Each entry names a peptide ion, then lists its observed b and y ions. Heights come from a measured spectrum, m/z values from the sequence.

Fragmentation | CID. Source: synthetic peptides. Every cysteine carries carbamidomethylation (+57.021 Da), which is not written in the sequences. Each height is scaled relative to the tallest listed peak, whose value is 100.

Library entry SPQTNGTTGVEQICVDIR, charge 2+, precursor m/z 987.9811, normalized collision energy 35
288.203 23 y2, 313.151 1 b3, 403.230 29 y3
414.198 3 b4, 502.298 19 y4, 528.241 6 b5
585.263 5 b6, 645.330 3 y11^2, 662.329 77 y5
686.310 3 b7, 695.853 9 y12^2, 724.364 3 y13^2
775.413 47 y6, 781.386 2 y14^2, 787.358 6 b8
831.909 4 y15^2, 844.380 2 b9, 895.939 23 y16^2
903.472 45 y7, 943.448 20 b10, 944.465 17 y17^2
1032.514 100 y8, 1072.491 16 b11, 1131.583 28 y9
1188.604 77 y10, 1200.549 15 b12, 1289.652 64 y11
1313.633 38 b13, 1390.699 22 y12, 1447.721 50 y13
1473.664 10 b14, 1561.764 26 y14, 1572.732 27 b15
1662.812 25 y15, 1687.759 52 b16, 1790.870 4 y16
1800.843 9 b17

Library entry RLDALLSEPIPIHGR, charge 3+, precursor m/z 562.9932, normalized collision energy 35
175.119 2 y1, 185.103 2 y3^2, 232.140 3 y2
290.172 35 y5^2, 341.716 5 b6^2, 369.199 10 y3
385.219 5 b3, 395.240 31 y7^2, 449.753 3 b8^2
456.257 3 b4, 459.761 2 y8^2, 482.283 3 y4
498.280 19 b9^2, 503.277 7 y9^2, 554.822 13 b10^2
569.341 12 b5, 579.336 100 y5, 603.348 2 b11^2
651.880 1 y12^2, 682.425 26 b6, 692.420 4 y6
728.420 6 b13^2, 756.930 2 b14^2, 769.457 9 b7
789.473 42 y7, 898.499 56 b8, 918.516 1 y8
1005.548 2 y9, 1108.636 14 b10

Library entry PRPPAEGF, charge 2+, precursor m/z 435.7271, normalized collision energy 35
166.086 26 y1, 223.108 29 y2, 254.161 95 b2
260.156 2 b5^2, 324.677 11 b6^2, 351.214 1 b3
352.150 3 y3, 353.188 30 b7^2, 387.201 2 y7^2
423.187 2 y4, 519.304 17 b5, 520.240 7 y5
617.293 100 y6, 648.346 44 b6, 705.368 27 b7
773.394 2 y7

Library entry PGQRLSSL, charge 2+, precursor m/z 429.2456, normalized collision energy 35
132.102 13 y1, 155.081 16 b2, 219.134 48 y2
220.124 9 b4^2, 276.666 15 b5^2, 283.140 14 b3
288.179 8 y5^2, 306.166 26 y3, 320.182 47 b6^2
352.208 5 y6^2, 363.698 65 b7^2, 380.719 3 y7^2
439.241 26 b4, 552.325 48 b5, 575.351 26 y5
639.357 66 b6, 703.410 50 y6, 726.389 32 b7
760.431 100 y7

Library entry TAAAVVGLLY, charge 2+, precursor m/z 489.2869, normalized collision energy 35
182.081 26 y1, 295.165 17 y2, 315.166 2 b4
408.249 6 y3, 414.235 56 b5, 465.271 36 y4
513.303 48 b6, 564.339 100 y5, 570.325 1 b7
663.408 3 y6, 683.409 25 b8, 734.445 2 y7
796.493 55 b9

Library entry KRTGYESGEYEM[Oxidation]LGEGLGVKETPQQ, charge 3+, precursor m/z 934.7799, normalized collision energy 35
285.203 1 b2, 372.188 16 y3, 440.220 1 b8^2
473.235 3 y4, 504.741 2 b9^2, 586.273 6 b10^2
606.336 1 b5, 650.794 6 b11^2, 678.362 1 y13^2
724.312 13 b12^2, 730.373 21 y6, 735.378 9 b6
751.880 1 y14^2, 780.854 34 b13^2, 809.364 9 b14^2
816.401 2 y15^2, 822.410 3 b7, 829.441 9 y7
873.886 37 b15^2, 879.432 4 b8, 886.463 70 y8
897.933 3 y16^2, 902.396 32 b16^2, 958.938 67 b17^2
987.449 17 b18^2, 990.965 2 y18^2, 999.547 8 y9
1008.474 6 b9, 1034.481 2 y19^2, 1036.983 64 b19^2
1056.568 22 y10, 1099.002 1 y20^2, 1101.031 15 b20^2
1165.552 17 b21^2, 1171.538 4 b10, 1185.611 12 y11
1209.044 4 y22^2, 1216.076 100 b22^2, 1242.632 16 y12
1259.568 2 y23^2, 1264.602 1 b23^2, 1300.580 5 b11
1328.632 29 b24^2, 1337.619 3 y24^2, 1355.717 3 y13
1447.616 2 b12, 1560.700 1 b13

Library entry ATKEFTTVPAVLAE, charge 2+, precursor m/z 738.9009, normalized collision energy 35
332.182 5 y3, 431.250 2 y4, 523.779 2 b10^2
573.314 5 b11^2, 577.298 4 b5, 599.340 100 y6
629.856 6 b12^2, 652.858 2 y12^2, 665.374 14 b13^2
678.346 5 b6, 698.408 11 y7, 703.382 1 y13^2
779.393 8 b7, 799.456 3 y8, 878.462 82 b8
900.504 4 y9, 975.515 1 b9, 1046.552 3 b10
1047.572 3 y10, 1145.620 20 b11, 1258.704 9 b12
1329.741 3 b13

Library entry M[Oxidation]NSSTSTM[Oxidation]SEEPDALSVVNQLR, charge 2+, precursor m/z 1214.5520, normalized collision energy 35
349.118 1 b3, 416.262 5 y3, 436.150 1 b4
530.305 31 y4, 537.197 2 b5, 606.341 2 y11^2
624.229 1 b6, 629.373 42 y5, 670.862 2 y12^2
725.277 2 b7, 728.441 21 y6, 778.899 1 y14^2
815.473 84 y7, 852.417 1 y15^2, 872.312 4 b8
902.941 2 y16^2, 928.557 28 y8, 946.457 1 y17^2
959.344 2 b9, 996.981 3 y18^2, 999.595 100 y9
1040.497 5 y19^2, 1084.013 11 y20^2, 1088.387 9 b10
1114.621 7 y10, 1141.034 2 y21^2, 1217.430 1 b11
1340.717 56 y12, 1429.509 11 b13, 1469.759 12 y13
1500.547 8 b14, 1556.792 28 y14, 1613.630 16 b15
1700.663 6 b16, 1703.827 11 y15, 1799.731 9 b17
1804.875 10 y16, 1891.907 9 y17, 1898.799 10 b18
1992.954 3 y18

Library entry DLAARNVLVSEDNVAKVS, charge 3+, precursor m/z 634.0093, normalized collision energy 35
205.118 3 y2, 333.213 5 y3, 371.193 1 b4
404.250 5 y4, 427.248 4 b8^2, 474.735 2 y9^2
476.782 8 b9^2, 503.319 2 y5, 520.298 3 b10^2
524.269 1 y10^2, 527.294 1 b5, 584.820 4 b11^2
617.362 4 y6, 687.367 1 y13^2, 699.355 2 b13^2
732.389 3 y7, 740.405 4 b7, 748.889 20 b14^2
784.407 41 b15^2, 800.936 1 y15^2, 836.455 5 y16^2
848.455 100 b16^2, 853.489 4 b8, 897.989 71 b17^2
948.463 3 y9, 952.557 7 b9

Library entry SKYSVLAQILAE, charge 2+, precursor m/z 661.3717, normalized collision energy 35
216.134 5 b2, 219.098 27 y2, 332.182 18 y3
379.198 3 b3, 439.243 2 b8^2, 445.266 23 y4
466.230 11 b4, 495.785 6 b9^2, 552.327 19 b10^2
565.298 72 b5, 573.324 81 y5, 587.845 45 b11^2
617.856 25 y11^2, 644.361 59 y6, 678.382 67 b6
749.419 85 b7, 757.445 60 y7, 856.514 10 y8
877.478 37 b8, 943.546 4 y9, 990.562 65 b9
1103.646 100 b10, 1106.609 17 y10, 1174.683 28 b11

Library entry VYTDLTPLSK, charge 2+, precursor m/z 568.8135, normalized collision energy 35
263.139 32 b2, 364.187 14 b3, 387.224 5 y7^2
437.748 18 y8^2, 444.282 32 y4, 479.214 18 b4
519.279 14 y9^2, 545.329 50 y5, 592.298 14 b5
658.413 14 y6, 693.345 14 b6, 773.440 18 y7
874.488 100 y8

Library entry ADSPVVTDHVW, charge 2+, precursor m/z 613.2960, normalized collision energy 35
187.071 2 b2, 205.097 13 y1, 274.103 8 b3
304.166 4 y2, 371.156 2 b4, 428.222 3 y7^2
441.224 6 y3, 461.717 2 b9^2, 470.225 15 b5
476.748 62 y8^2, 511.251 100 b10^2, 520.264 65 y9^2
556.251 21 y4, 569.293 37 b6, 577.777 7 y10^2
657.299 73 y5, 670.341 7 b7, 756.367 55 y6
785.368 4 b8, 855.436 12 y7, 922.427 4 b9
952.489 39 y8, 1021.495 27 b10, 1039.521 14 y9

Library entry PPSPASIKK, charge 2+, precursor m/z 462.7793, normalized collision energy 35
147.113 15 y1, 195.113 6 b2, 238.166 2 y4^2
275.208 6 y2, 282.145 10 b3, 322.211 8 y6^2
365.727 12 y7^2, 379.198 2 b4, 388.292 4 y3
389.727 4 b8^2, 414.253 63 y8^2, 450.235 25 b5
475.324 4 y4, 537.267 9 b6, 546.361 9 y5
643.414 31 y6, 650.351 36 b7, 730.446 23 y7
778.446 100 b8, 827.499 43 y8